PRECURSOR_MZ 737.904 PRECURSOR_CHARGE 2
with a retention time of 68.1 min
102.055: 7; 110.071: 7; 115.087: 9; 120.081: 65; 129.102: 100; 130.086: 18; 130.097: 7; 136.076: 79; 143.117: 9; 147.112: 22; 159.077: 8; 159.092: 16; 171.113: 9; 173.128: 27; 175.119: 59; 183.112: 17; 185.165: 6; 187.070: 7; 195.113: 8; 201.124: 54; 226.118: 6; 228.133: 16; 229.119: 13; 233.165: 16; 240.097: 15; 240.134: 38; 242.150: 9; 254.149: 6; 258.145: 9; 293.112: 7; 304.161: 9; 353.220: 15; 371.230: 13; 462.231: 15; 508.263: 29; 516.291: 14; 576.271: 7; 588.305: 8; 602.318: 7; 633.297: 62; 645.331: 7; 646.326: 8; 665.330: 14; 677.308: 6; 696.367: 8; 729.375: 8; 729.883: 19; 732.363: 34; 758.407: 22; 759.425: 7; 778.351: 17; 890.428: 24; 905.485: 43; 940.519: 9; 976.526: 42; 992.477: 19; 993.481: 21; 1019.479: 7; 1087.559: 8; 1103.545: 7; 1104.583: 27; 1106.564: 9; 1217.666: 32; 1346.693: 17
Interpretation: KELQAFLEQVNR [99%]
Modifications: none; Formula: C65H107N19O20; Calculated monoisotopic mass: 1473.7940 Da; Bonds covered: 9 of 11; Taxon: Homo sapiens; Precursor neutral mass: 1473.793 Da
Assignments:
imm E: 102.06
imm F: 120.08
y1: 175.12
b2-H2O: 240.13
b2: 258.15
b3-H2O: 353.22
b3: 371.23
y4: 516.29
y5: 645.33
y6: 758.41
y7: 905.49
y8: 976.53
y9: 1104.58
y10: 1217.67
y11: 1346.69

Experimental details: Origin (species): Homo sapiens. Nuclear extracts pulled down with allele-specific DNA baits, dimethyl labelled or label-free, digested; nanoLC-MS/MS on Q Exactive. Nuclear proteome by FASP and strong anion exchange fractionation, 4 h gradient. The sample: strain: SNU175. The sample was digested using trypsin. Tandem mass spectra were obtained by HCD.